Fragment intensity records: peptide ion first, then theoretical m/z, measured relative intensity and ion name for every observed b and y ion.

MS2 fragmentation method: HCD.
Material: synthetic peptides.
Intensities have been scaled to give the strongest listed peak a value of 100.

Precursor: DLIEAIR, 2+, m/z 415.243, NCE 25
175.119 6 y1
229.118 41 b2
288.203 3 y2
301.187 15 y5^2
342.202 4 b3
357.729 1 y6^2
359.240 25 y3
471.245 1 b4
488.283 88 y4
542.282 1 b5
601.367 100 y5
714.451 1 y6

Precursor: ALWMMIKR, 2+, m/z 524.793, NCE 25
175.119 7 y1
185.128 14 b2
303.214 4 y2
339.693 1 y5^2
371.208 15 b3
416.298 7 y3
432.733 100 y6^2
489.275 16 y7^2
502.248 4 b4
547.338 25 y4
633.289 4 b5
678.379 40 y5
746.373 2 b6
864.458 43 y6
977.542 1 y7

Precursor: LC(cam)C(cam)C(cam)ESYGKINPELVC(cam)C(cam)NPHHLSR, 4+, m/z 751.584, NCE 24
262.151 4 y2
274.122 47 b2
373.706 5 y6^2
375.235 7 y3
434.153 8 b3
512.294 7 y4
540.257 19 y13^3
578.272 5 y14^3
590.759 6 y9^2
636.265 9 b10^2
640.293 18 y10^2
658.665 8 y16^3
677.672 16 y17^3
693.286 14 b11^2
696.835 14 y11^2
732.026 4 y18^3
761.037 29 y19^3
761.356 26 y12^2
804.051 21 y20^3
806.334 4 b13^2
809.883 84 y13^2
857.395 43 y21^3
866.904 31 y14^2
910.738 100 y22^3
923.446 18 y15^2
964.082 14 y23^3
1020.479 5 y8
1141.052 5 y19^2
1180.510 4 y9
1271.522 4 b10
1385.565 4 b11